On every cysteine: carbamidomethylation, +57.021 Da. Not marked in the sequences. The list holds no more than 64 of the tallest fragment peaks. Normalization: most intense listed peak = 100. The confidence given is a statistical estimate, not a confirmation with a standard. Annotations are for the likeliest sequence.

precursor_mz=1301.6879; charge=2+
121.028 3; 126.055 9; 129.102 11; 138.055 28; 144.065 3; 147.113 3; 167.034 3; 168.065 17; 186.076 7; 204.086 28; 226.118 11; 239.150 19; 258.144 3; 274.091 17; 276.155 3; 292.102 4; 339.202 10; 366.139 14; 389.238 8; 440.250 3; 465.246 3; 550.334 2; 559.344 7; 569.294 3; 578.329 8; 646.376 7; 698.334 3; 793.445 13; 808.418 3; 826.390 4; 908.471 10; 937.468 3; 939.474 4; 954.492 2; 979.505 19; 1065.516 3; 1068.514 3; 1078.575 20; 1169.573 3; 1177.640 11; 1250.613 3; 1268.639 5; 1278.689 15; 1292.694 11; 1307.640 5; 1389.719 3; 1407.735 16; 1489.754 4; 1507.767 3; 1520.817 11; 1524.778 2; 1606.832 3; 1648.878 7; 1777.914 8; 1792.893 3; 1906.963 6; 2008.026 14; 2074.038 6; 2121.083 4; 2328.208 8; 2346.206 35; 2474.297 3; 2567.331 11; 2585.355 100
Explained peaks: no assignments
Best hit: none found
Measured neutral mass: 2601.361 Da

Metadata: Origin (species): Homo sapiens. Sample conditions: strain: LN308 glioblastoma cell line; material: conditioned medium (secretome); medium: serum-free DMEM; extract: ethanol-precipitated proteins, tryptic digest. Enzymatic digestion was performed using trypsin. The experiment used Q Exactive as its mass spectrometer.